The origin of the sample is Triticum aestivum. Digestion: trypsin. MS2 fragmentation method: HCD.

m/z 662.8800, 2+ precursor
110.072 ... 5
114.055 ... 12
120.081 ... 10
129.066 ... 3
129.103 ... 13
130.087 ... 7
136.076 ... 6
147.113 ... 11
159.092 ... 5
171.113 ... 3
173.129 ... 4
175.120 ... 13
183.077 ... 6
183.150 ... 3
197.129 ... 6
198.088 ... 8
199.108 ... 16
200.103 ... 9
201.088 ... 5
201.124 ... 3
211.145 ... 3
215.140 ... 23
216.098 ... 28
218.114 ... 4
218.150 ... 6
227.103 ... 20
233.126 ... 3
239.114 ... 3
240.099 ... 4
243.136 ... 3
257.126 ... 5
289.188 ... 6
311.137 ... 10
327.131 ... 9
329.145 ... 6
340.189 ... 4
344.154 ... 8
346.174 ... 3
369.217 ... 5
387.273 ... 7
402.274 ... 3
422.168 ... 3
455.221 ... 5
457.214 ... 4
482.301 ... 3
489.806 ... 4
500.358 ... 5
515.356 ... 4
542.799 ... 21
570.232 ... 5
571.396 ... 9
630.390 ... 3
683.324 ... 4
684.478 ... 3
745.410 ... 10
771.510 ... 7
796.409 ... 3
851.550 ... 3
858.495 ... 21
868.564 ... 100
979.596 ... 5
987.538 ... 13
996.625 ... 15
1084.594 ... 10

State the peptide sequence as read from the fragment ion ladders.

A precursor at m/z 662.8800 with charge 2+ means a neutral mass of 1323.745 Da.

y ladder from the C-terminus, baseline water + proton = 19.018:
y1 175.120: +156.102 = R
y3 387.273: +212.153 = maybe L/I + V; order not shown
y4 500.358: +113.085 = L/I
y5 571.396: +71.038 = A
y6 684.478: +113.082 = L/I
y7 771.510: +87.032 = S
y8 868.564: +97.054 = P
y9 996.625: +128.061 = Q
Remainder from the last y ion to MH+: 328.13 = a gap, not read here

b ladder (N-terminus first), start = proton (1.007):
b1 114.055: +113.048 = A with the terminal +42.01
b2 201.088: +87.033 = S
b3 329.145: +128.057 = Q

The steps fix [+42.0106]-ASQQPSLAL[212.153 Da]R, where a mass stands for residues that they leave open. I and L are not distinguished.

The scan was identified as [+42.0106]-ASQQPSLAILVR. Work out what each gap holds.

212.153 = LV (calculated 212.152)
Total: 1323.751 Da calculated, 1323.745 Da from the precursor.

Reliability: firm
Marked peaks: b(1) 114.055 | y(1) 175.120 | b(2)-18 183.077 | b(2) 201.088 | b(3)-18 311.137 | b(3) 329.145 | PSLA internal 369.217 | y(3) 387.273 | PSLAI internal 482.301 | y(9)-18^2+ 489.806 | y(4) 500.358 | y(5) 571.396 | y(6) 684.478 | y(7) 771.510 | y(8) 868.564 | y(9)-17 979.596 | y(9) 996.625
Looks chimeric with: ELPELDDLLAAK/2 at m/z 663.86, with y(1) 147.113 | y(2) 218.150 | b(2) 243.136 | y(3) 289.188 | b(3) 340.189 | y(4) 402.274 | y(5) 515.356 | y(7) 745.410 | y(8) 858.495 | y(9) 987.538 | y(10) 1084.594